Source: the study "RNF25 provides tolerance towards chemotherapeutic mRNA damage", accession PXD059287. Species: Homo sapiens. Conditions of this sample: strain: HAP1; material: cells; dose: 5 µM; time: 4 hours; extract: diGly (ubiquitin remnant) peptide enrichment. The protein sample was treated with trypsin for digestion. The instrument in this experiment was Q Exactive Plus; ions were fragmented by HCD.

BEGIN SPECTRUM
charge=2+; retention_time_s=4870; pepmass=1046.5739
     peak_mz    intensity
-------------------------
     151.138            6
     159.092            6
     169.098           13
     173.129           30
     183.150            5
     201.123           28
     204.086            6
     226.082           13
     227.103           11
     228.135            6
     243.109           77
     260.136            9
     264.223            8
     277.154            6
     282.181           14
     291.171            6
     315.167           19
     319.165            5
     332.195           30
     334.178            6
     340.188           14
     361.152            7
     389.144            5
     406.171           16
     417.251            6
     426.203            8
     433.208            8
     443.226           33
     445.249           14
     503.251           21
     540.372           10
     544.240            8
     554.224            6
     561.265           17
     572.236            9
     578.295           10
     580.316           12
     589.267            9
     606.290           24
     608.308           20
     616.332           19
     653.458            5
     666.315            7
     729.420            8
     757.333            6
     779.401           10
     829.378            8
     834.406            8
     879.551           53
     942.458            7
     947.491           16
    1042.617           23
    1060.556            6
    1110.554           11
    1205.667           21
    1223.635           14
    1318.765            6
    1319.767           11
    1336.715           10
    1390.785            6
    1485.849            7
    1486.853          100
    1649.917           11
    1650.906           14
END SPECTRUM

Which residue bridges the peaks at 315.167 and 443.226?
Peak-to-peak difference 128.059; matches glutamine (Q), residue mass 128.059.

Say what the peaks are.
{"151.138": "y1 +K[Label:2H(4)]", "264.223": "y2 +L", "540.372": "y4 +YI", "653.458": "y5 +L", "879.551": "y7 +PE", "1042.617": "y8 +Y", "1318.765": "y10 +LY", "1486.853": "y12 +PA", "1649.917": "y13 +Y", "201.123": "b2 +SL", "315.167": "b3 +N", "443.226": "b4 +Q", "606.290": "b5 +Y", "426.203": "b4-17", "589.267": "b5-17", "173.129": "a2", "578.295": "a5", "169.098": "internal PA", "227.103": "internal PE", "228.135": "internal LN", "243.109": "internal NQ", "277.154": "internal LY", "282.181": "internal PAL", "340.188": "internal PEL", "406.171": "internal NQY", "445.249": "internal YPAL", "503.251": "internal YPEL", "608.308": "internal PALYY", "616.332": "internal PELYI", "729.420": "internal PELYIL"}

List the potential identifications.
SLNQYPALYYPELYILK[Label:2H(4)]
Confidence: secure
Close rivals: none found

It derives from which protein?
M-phase inducer phosphatase 3 (CDC25C, P30307), residues 397 to 413.

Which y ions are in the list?
y1, y2, y4, y5, y7, y8, y10, y12 and y13.

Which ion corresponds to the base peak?
That peak, m/z 1486.853, is y12: the last 12 residues (PALYYPELYILK), charge 1+.

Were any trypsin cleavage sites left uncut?
Zero.